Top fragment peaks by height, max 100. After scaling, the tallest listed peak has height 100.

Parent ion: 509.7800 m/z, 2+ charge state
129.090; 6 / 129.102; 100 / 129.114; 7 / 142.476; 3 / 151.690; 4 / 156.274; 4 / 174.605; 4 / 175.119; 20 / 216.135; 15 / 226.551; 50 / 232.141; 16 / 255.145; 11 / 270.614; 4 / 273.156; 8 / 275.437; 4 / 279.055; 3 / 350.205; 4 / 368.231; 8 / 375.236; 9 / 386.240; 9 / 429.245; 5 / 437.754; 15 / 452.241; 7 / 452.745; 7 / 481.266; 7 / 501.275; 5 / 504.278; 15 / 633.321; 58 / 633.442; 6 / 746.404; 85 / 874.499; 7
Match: GSKLEETVR
Confidence in the match: confident
Chemical formula: C42H75N13O16
Calculated monoisotopic mass: 1017.5455 Da
Precursor mass error: -0.0 ppm
Share of listed intensity explained: 54%
Bonds covered: 7 of 8
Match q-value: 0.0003
Protein: Elongation factor 2 (FOMPIDRAFT_1023239, S8E972)
Protein positions: 812-820
Measured neutral mass: 1017.545 Da
Order taken from the database: T7-V8
Peak identities:
- 129.114: Imm-R
- 175.119: y1
- 216.135: int SK
- 255.145: b3-H2O
- 273.156: b3
- 368.231: b4-H2O
- 375.236: y3
- 386.240: b4
- 437.754: y7++
- 481.266: y8++
- 504.278: y4
- 633.321: y5
- 746.404: y6
- 874.499: y7

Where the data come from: The sample analysed here came from Fomitopsis pinicola. Peptides were generated by digestion with trypsin. Note that the instrument was Orbitrap Exploris 480.